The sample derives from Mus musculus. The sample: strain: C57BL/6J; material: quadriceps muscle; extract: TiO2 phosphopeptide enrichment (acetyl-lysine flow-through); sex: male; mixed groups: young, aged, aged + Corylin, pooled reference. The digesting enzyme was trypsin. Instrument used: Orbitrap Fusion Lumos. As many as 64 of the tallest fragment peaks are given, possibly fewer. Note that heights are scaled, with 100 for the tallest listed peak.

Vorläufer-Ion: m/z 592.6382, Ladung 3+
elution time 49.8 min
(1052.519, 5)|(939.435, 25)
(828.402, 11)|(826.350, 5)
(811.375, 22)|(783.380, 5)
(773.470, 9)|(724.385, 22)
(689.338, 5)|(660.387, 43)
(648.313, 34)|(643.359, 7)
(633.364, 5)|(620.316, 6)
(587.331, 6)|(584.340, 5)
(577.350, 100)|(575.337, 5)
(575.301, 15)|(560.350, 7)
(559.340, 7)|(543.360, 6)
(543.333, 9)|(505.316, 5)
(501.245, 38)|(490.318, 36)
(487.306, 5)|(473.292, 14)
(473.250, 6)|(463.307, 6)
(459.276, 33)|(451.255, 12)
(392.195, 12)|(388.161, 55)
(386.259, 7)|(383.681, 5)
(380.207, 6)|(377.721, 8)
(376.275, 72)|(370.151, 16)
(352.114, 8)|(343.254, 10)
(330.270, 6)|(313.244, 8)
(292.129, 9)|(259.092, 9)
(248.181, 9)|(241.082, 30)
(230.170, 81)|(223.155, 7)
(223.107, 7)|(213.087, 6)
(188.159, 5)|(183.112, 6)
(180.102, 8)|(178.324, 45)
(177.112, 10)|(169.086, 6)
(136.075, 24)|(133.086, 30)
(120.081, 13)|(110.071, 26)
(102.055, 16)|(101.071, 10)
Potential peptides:
1) SYHIFYQIM(+15.99)SNK(+229.16) (0.99)
Modified residues: oxidation on M9 and a TMT 6/10/11-plex tag on K12
Error: +0.7 ppm
Matched intensity: 63%
Neutral mass: 1774.893 Da
Peak labels: 101.07 = imm(Q), 110.07 = imm(H), 120.08 = imm(F), 136.08 = imm(Y), 223.11 = a2, 230.17 = whole tag, 292.13 = internal YQ, 370.15 = b3-18, 376.28 = y1, 388.16 = b3, 473.25 = a4, 473.29 = y2-17, 490.32 = y2, 501.25 = b4, 559.34 = y3-18, 577.35 = y3, 620.32 = a5, 648.31 = b5, 660.39 = y4-64, 724.39 = y4, 773.47 = y5-64, 783.38 = a6, 811.38 = b6, 939.44 = b7, 1052.52 = b8